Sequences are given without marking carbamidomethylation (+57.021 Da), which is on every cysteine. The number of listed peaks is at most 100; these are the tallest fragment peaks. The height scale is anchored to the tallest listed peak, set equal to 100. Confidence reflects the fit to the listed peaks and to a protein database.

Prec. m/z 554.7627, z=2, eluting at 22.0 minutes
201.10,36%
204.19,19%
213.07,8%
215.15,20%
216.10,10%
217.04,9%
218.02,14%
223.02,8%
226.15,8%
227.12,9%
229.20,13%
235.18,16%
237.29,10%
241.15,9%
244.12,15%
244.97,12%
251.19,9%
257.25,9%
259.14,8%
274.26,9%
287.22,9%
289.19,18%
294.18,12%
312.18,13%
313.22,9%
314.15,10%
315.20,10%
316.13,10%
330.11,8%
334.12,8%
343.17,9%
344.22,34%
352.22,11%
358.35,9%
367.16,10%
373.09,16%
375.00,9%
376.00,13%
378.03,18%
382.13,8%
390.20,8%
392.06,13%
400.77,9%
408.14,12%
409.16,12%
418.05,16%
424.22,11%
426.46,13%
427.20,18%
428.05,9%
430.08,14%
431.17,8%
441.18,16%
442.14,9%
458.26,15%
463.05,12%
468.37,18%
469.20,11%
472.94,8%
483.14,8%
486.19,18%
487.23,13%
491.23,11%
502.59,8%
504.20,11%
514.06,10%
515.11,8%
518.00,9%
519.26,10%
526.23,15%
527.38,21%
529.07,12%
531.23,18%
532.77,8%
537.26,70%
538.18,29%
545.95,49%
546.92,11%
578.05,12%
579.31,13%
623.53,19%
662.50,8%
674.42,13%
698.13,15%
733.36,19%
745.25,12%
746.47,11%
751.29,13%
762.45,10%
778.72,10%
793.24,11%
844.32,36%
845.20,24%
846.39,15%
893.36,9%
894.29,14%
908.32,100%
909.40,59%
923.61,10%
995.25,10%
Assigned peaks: 218.02 (y2 +AK); 289.19 (y3 +A); 531.23 (y5 +IE); 793.24 (y7 +DM(ox)); 908.32 (y8 +D); 201.10 (b2 +TV); 316.13 (b3 +D); 578.05 (b5 +DM(ox)); 545.95 (precursor-H2O^2); 909.40 (y8 13C)
Likeliest peptide: TVDDM(ox)IEAAK
Confidence in the match: firm
Modifications: oxidation on M5
Calculated monoisotopic mass: 1107.5118 Da
Mass error: -0.9 ppm
Intensity explained: 22%
Bonds covered: 5 of 9
Protein match: Pyridoxine kinase (pdxK, P39610)
Protein positions: 156-165
Protein's organism: Bacillus subtilis
Measured neutral mass: 1107.511 Da
Order not shown by the fragments: T1-V2, D4-M5, I6-E7, A9-K10

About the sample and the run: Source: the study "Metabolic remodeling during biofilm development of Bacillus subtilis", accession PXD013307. The sample was prepared from Bacillus subtilis subsp. subtilis NCIB 3610 = ATCC 6051 = DSM 10. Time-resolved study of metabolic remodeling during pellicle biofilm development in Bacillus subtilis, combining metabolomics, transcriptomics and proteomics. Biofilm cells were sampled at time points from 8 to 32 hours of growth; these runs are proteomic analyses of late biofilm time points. The sample: strain: NCIB 3610; material: pellicle biofilm cells; time: 32 h. Digestion protease: trypsin. Peptide fragmentation: HCD. Low-resolution MS/MS; allow 0.5 m/z on fragment masses.